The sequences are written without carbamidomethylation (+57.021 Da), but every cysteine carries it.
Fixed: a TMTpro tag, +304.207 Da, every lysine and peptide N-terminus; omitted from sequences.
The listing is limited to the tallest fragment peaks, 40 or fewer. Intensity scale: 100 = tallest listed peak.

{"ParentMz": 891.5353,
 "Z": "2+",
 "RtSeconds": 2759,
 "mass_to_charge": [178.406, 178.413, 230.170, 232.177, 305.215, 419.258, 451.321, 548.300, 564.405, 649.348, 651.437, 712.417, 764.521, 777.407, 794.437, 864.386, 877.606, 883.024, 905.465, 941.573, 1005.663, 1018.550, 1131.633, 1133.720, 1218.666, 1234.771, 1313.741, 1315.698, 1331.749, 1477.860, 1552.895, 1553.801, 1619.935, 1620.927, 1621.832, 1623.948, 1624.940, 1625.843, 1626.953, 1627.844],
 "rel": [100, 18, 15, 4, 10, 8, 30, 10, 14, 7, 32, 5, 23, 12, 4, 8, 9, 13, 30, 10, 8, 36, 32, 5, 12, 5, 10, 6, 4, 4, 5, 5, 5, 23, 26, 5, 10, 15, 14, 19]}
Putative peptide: NETQQIISLK [very high, 99%]
Molecular formula: C66[13C]14H138N16[15N]4O24
Calculated mass: 1781.0544 Da
Precursor error: +0.9 ppm
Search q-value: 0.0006
Protein: RUN and FYVE domain-containing protein 2 (RUFY2, Q8WXA3)
Protein positions: 475-484
Protein's organism: Homo sapiens
Residues whose order the peaks leave open: none
Peak assignments: 305.215 [whole tag] | 419.258 [b1] | 451.321 [y1] | 548.300 [b2] | 564.405 [y2] | 649.348 [b3] | 651.437 [y3] | 764.521 [y4] | 777.407 [b4] | 877.606 [y5] | 883.024 [precursor-NH3++] | 905.465 [b5] | 1005.663 [y6] | 1018.550 [b6] | 1131.633 [b7] | 1133.720 [y7] | 1218.666 [b8] | 1234.771 [y8] | 1313.741 [b9-H2O] | 1331.749 [b9]

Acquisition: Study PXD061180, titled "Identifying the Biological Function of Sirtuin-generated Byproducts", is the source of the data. Source species: Homo sapiens. Experimental condition: strain: HCT116; material: cell lysate; extract: soluble fraction after 48-58 °C heat gradient; multiplexed treatments: water control, O-acetyl-ADP-ribose, ADP-ribose, nicotinamide, NAD, AMP (1 mM each). The enzyme used for digestion was trypsin. Precursors were fragmented using HCD; instrument: Orbitrap Fusion Lumos.